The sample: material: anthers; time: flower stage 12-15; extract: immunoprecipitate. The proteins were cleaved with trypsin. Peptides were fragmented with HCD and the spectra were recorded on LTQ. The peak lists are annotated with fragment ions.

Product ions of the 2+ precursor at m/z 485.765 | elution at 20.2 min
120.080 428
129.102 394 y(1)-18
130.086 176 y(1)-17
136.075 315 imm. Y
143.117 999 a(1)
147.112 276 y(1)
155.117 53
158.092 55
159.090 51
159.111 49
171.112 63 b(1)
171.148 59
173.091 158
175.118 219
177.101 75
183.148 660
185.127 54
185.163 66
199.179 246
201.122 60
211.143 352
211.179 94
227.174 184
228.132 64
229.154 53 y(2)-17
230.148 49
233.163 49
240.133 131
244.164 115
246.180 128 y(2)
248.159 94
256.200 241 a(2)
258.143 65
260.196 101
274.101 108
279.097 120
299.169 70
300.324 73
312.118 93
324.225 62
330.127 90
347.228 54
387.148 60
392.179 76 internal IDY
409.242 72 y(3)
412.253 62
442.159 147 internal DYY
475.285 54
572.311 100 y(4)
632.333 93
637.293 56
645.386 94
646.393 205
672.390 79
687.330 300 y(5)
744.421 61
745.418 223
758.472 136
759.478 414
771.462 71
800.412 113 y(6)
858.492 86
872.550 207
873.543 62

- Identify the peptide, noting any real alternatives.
  [+57.0215]-LIDYYVK
Confidence: 0.90

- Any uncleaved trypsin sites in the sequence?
  None present.

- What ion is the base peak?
  m/z 143.117 is due to a(1), that is, the first residue (L), charge 1+, minus CO.

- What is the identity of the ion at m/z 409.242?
  m/z 409.242 = y(3); the last 3 residues (YVK), charge 1+.

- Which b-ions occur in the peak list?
  b1.